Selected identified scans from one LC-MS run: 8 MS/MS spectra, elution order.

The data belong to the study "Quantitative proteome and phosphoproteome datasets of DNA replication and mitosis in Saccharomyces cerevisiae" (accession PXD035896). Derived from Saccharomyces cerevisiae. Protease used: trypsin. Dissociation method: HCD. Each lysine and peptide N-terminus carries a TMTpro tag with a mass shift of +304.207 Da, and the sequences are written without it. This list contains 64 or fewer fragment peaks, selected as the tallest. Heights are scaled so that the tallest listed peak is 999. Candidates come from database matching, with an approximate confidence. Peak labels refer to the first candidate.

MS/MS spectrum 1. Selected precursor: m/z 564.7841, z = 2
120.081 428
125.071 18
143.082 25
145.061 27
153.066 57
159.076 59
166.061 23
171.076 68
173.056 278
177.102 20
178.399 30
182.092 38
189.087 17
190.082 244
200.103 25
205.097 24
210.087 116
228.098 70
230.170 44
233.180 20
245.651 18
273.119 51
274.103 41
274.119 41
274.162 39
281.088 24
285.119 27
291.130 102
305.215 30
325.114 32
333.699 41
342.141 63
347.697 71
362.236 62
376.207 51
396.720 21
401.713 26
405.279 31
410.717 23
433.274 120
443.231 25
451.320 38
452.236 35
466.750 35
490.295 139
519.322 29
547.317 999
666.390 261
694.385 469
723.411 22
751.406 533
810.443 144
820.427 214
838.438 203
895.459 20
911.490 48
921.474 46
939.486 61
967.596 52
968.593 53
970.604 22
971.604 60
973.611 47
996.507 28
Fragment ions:
* 190.082 = y2
* 291.130 = y3
* 362.236 = b1
* 433.274 = b2
* 490.295 = b3
* 547.317 = b4
* 694.385 = b5
* 751.406 = b6
* 838.438 = b7
* 939.486 = b8
* 996.507 = b9
* 173.056 = y2-NH3
* 273.119 = y3-H2O
* 274.103 = y3-NH3
* 820.427 = b7-H2O
* 921.474 = b8-H2O
* 405.279 = a2
* 519.322 = a4
* 666.390 = a5
* 723.411 = a6
* 810.443 = a7
* 911.490 = a8
* 145.061 = internal-GS
* 159.076 = internal-TG
* 171.076 = internal-ST-H2O
* 177.102 = internal-GF-CO
* 189.087 = internal-ST
* 205.097 = internal-GF
* 120.081 = immonium F
* 305.215 = tag ion
Peptide candidates:
1) GAGGFGSTGN, probability 0.99
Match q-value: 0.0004; Precursor neutral mass: 1127.554 Da

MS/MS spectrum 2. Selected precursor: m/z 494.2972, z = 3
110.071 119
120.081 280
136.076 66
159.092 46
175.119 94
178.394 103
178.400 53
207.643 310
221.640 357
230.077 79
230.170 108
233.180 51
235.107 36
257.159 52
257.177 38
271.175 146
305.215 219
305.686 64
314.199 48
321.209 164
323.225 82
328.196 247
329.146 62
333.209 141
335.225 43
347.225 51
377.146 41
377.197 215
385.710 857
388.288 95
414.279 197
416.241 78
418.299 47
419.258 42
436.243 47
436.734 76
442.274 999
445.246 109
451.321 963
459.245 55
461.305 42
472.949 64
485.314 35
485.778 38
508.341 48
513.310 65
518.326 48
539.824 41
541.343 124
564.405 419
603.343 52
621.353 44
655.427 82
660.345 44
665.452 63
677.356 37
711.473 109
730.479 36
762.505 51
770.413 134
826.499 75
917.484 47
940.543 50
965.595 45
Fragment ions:
* 451.321 = y1
* 564.405 = y2
* 711.473 = y3
* 826.499 = y4
* 940.543 = y5
* 442.274 = b1
* 221.640 = b1^2
* 541.343 = b2
* 271.175 = b2^2
* 328.196 = b3^2
* 770.413 = b4
* 385.710 = b4^2
* 917.484 = b5
* 459.245 = b5^2
* 377.197 = b4-NH3^2
* 414.279 = a1
* 230.077 = internal-ND
* 329.146 = internal-VND
* 377.146 = internal-NDF
* 110.071 = immonium H
* 120.081 = immonium F
* 305.215 = tag ion
Peptide candidates:
1) HVNDFLK, probability 0.99
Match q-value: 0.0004; Precursor neutral mass: 1479.870 Da

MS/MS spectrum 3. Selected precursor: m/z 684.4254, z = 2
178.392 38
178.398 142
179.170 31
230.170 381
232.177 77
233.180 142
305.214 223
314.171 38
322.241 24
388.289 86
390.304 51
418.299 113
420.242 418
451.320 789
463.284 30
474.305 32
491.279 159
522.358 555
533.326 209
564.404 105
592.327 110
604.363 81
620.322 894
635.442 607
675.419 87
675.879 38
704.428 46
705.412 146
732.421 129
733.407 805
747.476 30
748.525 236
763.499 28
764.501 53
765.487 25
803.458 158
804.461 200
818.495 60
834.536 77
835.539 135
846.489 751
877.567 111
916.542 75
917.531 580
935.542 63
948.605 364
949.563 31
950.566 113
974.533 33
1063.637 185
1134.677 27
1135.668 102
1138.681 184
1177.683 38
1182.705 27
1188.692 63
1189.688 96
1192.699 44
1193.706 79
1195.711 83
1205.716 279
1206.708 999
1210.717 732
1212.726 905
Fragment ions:
* 451.320 = y1
* 522.358 = y2
* 635.442 = y3
* 748.525 = y4
* 877.567 = y5
* 948.605 = y6
* 420.242 = b1
* 491.279 = b2
* 620.322 = b3
* 733.407 = b4
* 846.489 = b5
* 917.531 = b6
* 463.284 = a2
* 592.327 = a3
* 705.412 = a4
* 818.495 = a5
* 675.419 = parent-H2O^2
* 314.171 = internal-AEI
* 305.214 = tag ion
Peptide candidates:
1) DAEILAK, probability 0.99
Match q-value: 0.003; Precursor neutral mass: 1366.836 Da

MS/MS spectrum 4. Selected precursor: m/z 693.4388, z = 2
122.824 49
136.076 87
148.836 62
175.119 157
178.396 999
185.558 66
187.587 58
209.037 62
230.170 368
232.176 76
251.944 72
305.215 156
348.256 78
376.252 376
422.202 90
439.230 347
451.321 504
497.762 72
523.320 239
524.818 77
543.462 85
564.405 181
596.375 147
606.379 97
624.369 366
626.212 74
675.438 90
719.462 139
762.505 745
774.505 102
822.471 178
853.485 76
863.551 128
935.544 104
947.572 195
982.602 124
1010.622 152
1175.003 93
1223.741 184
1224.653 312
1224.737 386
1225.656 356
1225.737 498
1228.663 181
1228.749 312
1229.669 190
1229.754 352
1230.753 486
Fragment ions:
* 451.321 = y1
* 564.405 = y2
* 762.505 = y4
* 863.551 = y5
* 1010.622 = y6
* 376.252 = b1
* 523.320 = b2
* 624.369 = b3
* 822.471 = b5
* 348.256 = a1
* 596.375 = a3
* 305.215 = tag ion
Peptide candidates:
1) AFTPTLK, probability 0.98
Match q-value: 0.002; Precursor neutral mass: 1384.863 Da

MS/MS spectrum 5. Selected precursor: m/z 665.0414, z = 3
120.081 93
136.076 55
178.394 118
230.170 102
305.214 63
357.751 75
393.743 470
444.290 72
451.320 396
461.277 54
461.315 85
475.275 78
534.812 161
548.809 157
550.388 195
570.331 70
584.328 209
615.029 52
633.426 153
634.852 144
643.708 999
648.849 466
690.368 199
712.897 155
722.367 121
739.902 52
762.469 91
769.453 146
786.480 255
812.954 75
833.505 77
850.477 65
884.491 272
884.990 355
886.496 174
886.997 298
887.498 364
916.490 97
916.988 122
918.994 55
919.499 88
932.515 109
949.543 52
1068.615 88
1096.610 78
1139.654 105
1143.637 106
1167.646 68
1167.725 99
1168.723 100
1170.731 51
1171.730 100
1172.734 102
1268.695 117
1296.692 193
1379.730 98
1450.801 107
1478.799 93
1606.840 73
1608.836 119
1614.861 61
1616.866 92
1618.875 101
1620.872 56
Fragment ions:
* 451.320 = y1
* 550.388 = y2
* 461.315 = b1
* 786.480 = b4
* 393.743 = b4^2
* 949.543 = b5
* 475.275 = b5^2
* 1096.610 = b6
* 548.809 = b6^2
* 1167.646 = b7
* 584.328 = b7^2
* 1296.692 = b8
* 648.849 = b8^2
* 722.367 = b9^2
* 633.426 = y3-CH4SO
* 762.469 = y4-CH4SO
* 833.505 = y5-CH4SO
* 1143.637 = y7-CH4SO
* 769.453 = b4-NH3
* 932.515 = b5-NH3
* 1379.730 = b9-CH4SO
* 1478.799 = b10-CH4SO
* 1068.615 = a6
* 1139.654 = a7
* 1268.695 = a8
* 643.708 = parent-CH4SO^3
* 120.081 = immonium F
* 136.076 = immonium Y
* 305.214 = tag ion
Peptide candidates:
1) RPLDYFAEM[Oxidation]VK, probability 0.99
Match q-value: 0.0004; Precursor neutral mass: 1992.102 Da

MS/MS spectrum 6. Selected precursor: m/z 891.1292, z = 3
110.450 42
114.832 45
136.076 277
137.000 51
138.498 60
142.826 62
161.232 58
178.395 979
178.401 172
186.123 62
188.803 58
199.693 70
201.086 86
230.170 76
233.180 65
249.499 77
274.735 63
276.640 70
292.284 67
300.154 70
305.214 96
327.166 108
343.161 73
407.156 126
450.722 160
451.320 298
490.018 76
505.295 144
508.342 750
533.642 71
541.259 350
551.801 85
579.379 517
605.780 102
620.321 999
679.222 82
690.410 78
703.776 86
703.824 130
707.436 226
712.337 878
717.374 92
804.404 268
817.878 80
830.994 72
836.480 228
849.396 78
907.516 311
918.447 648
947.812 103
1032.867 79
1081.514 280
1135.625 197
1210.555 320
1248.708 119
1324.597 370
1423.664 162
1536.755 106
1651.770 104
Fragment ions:
* 451.320 = y1
* 508.342 = y2
* 579.379 = y3
* 707.436 = y4
* 836.480 = y5
* 907.516 = y6
* 1135.625 = y8
* 1248.708 = y9
* 505.295 = b2
* 620.321 = b3
* 717.374 = b4
* 804.404 = b5
* 918.447 = b6
* 1081.514 = b7
* 1210.555 = b8
* 1324.597 = b9
* 1423.664 = b10
* 1536.755 = b11
* 1651.770 = b12
* 690.410 = y4-NH3
* 201.086 = internal-AE
* 300.154 = internal-DIA
* 343.161 = internal-ENV
* 407.156 = internal-NYE
* 136.076 = immonium Y
* 305.214 = tag ion
Peptide candidates:
1) AEDPSNYENVIDIAEQAGK, probability 0.99
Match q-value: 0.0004; Precursor neutral mass: 2670.366 Da

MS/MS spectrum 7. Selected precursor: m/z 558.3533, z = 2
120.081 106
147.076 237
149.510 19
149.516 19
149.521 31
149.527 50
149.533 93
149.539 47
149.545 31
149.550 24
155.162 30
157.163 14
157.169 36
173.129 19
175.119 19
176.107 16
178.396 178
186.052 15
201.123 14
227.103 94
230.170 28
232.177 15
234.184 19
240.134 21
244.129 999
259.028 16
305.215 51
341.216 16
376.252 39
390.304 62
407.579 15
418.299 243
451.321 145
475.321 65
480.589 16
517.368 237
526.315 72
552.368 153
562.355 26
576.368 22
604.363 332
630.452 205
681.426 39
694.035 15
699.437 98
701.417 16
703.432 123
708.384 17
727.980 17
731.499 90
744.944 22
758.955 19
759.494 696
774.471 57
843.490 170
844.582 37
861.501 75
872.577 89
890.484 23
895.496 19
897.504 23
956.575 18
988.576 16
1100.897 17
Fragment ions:
* 147.076 = y1
* 244.129 = y2
* 418.299 = b1
* 517.368 = b2
* 630.452 = b3
* 759.494 = b4
* 872.577 = b5
* 227.103 = y2-NH3
* 390.304 = a1
* 731.499 = a4
* 844.582 = a5
* 305.215 = tag ion
Peptide candidates:
1) LVLEIPQ, probability 0.98
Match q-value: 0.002; Precursor neutral mass: 1114.692 Da
Further peaks fit a co-eluting peptide: AVEVASLFTK (3+), giving y1 451.321, b2 475.321, y2 552.368, b3 604.363, y3 699.437, b4 703.432, b5 774.471, b6 861.501

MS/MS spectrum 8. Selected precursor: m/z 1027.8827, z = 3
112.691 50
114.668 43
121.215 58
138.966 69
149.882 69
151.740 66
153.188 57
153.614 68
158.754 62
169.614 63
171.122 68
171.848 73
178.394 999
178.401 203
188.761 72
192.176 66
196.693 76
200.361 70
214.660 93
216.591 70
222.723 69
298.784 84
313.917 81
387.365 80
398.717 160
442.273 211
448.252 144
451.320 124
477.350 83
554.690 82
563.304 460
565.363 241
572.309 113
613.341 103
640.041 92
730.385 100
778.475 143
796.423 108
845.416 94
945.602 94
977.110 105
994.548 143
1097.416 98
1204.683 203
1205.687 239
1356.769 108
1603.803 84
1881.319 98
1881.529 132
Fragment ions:
* 451.320 = y1
* 565.363 = y3
* 778.475 = y5
* 994.548 = y7
* 1204.683 = y9
* 442.273 = b1
* 796.423 = b4
* 398.717 = b4^2
* 448.252 = b5^2
* 572.309 = b7^2
* 563.304 = b7-H2O^2
* 1205.687 = y9 13C
Peptide candidates:
1) HPQEVFTVIEEYTPISENVGGK, probability 0.90
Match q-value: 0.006; Precursor neutral mass: 3080.626 Da